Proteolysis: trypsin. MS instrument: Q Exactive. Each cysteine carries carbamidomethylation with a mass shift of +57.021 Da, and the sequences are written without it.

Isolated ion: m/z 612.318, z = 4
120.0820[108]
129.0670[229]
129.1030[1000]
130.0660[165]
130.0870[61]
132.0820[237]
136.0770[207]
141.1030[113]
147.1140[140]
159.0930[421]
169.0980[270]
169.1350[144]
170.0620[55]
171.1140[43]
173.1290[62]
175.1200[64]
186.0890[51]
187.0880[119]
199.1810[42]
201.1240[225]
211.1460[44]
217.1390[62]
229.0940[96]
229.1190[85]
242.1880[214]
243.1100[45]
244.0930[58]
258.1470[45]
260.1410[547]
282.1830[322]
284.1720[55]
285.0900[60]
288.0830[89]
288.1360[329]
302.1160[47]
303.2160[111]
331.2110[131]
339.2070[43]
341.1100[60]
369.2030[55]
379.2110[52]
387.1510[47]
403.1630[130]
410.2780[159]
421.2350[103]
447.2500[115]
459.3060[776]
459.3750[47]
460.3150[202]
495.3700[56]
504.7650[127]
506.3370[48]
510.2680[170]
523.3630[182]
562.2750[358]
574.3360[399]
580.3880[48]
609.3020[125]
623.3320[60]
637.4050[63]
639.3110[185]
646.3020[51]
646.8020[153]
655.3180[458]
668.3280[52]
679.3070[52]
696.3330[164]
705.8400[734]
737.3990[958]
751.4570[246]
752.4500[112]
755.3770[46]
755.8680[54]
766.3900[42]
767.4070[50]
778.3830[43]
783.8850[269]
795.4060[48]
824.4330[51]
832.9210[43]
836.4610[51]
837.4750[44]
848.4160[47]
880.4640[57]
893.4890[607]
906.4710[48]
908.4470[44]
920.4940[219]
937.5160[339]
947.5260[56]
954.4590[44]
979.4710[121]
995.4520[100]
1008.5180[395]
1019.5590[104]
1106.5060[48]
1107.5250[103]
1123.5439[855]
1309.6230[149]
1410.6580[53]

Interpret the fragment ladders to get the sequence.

Taking the precursor at m/z 612.318 with its charge of 4+, we get a neutral mass of 2445.243 Da.

From a start of water plus a proton (19.018), the y ions read from the C-terminal end:
y1 147.1140: +128.0962 = K
y2 303.2160: +156.1020 = R
y 459.3060: +156.0900 = tentatively R, or G + V, order unknown
y 574.3360: +115.0300 = D
y 737.3990: +163.0630 = Y
y 836.4610: +99.0620 = V
y 893.4890: +57.0280 = G
y 1008.5180: +115.0290 = D
y 1123.5439: +115.0259 = D
y 1309.6230: +186.0791 = W
y 1410.6580: +101.0350 = T
Final y -> MH+: 1035.59 = a gap that this step does not resolve

The b-ion series, read from the N-terminus, with a start of 1.007 (one proton):
b2 242.1880: +241.1807 = tentatively K + L/I, order unknown
b4 410.2780: +168.0900 = tentatively A + P, order unknown
b5 523.3630: +113.0850 = L/I
b6 580.3880: +57.0250 = G
b7 637.4050: +57.0170 = G
b8 751.4570: +114.0520 = N
b10 937.5160: +186.0590 = tentatively A + D, or E + G, order unknown

Joining the ladders at b 937.5160 and y 1410.6580: 99.08 = V

So far the sequence reads <241.1807><168.0900>LGGN<186.0590>VTWDDGVYD<156.0900>RK, with masses in place of the unread parts. L is written for L/I.

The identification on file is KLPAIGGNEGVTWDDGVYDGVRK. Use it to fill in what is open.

241.1807: KL, 241.179 by calculation
168.0900: PA, 168.090 by calculation
186.0590: EG, 186.064 by calculation
156.0900: GV, 156.090 by calculation
Calculated mass 2445.229 Da; observed 2445.243 Da.

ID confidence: 99%
Assignments: 147.1140 y1, 303.2160 y2, 459.3060 y4, 574.3360 y5, 737.3990 y6, 369.2030 y6²⁺, 836.4610 y7, 893.4890 y8, 447.2500 y8²⁺, 1008.5180 y9, 504.7650 y9²⁺, 1123.5439 y10, 562.2750 y10²⁺, 1309.6230 y11, 655.3180 y11²⁺, 1410.6580 y12, 705.8400 y12²⁺, 755.3770 y13²⁺, 783.8850 y14²⁺, 848.4160 y15²⁺, 242.1880 b2, 410.2780 b4, 523.3630 b5, 580.3880 b6, 637.4050 b7, 751.4570 b8, 937.5160 b10, 129.1030 y1-H2O, 130.0870 y1-NH3, 1106.5060 y10-NH3, 646.8020 y11-NH3²⁺, 506.3370 b5-NH3, 282.1830 b6-NH3²⁺, 920.4940 b10-NH3, 1019.5590 b11-NH3, 495.3700 a5, 141.1030 int. PA-CO, 169.0980 int. PA, 171.1140 int. IG, 173.1290 int. VT-CO, 201.1240 int. VT, 211.1460 int. LP, 229.0940 int. GGN, 244.0930 int. NE, 258.1470 int. GVT, 260.1410 int. TW-CO, 288.0830 int. DDG, 288.1360 int. TW, 302.1160 int. WD, 339.2070 int. PAIG, 387.1510 int. DDGV, 403.1630 int. TWD, 510.2680 int. PAIGGN, 136.0770 immonium Y, 159.0930 immonium W